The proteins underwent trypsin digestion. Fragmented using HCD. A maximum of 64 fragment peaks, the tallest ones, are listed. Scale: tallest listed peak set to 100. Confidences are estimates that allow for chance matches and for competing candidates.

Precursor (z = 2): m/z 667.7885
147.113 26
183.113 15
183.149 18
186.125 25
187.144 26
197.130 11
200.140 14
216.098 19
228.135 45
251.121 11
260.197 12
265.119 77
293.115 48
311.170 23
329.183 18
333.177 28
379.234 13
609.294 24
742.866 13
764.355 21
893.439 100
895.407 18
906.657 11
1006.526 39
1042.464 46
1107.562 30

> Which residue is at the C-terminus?
Lysine, symbol K.

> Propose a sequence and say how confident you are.
YEFMDMEEIK
Confidence: very high, 99%

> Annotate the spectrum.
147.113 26 y1
183.113 15 none
183.149 18 none
186.125 25 none
187.144 26 none
197.130 11 none
200.140 14 none
216.098 19 none
228.135 45 none
251.121 11 none
260.197 12 y2
265.119 77 a2
293.115 48 b2
311.170 23 none
329.183 18 none
333.177 28 none
379.234 13 none
609.294 24 none
742.866 13 none
764.355 21 y6
893.439 100 none
895.407 18 y7
906.657 11 none
1006.526 39 none
1042.464 46 y8
1107.562 30 none
Probable second peptide in the scan: LNTIGNLFEGEK/2 at m/z 667.85, with 228.135 is b2, 329.183 is b3, 333.177 is y3, 609.294 is y5, 893.439 is y8, 1006.526 is y9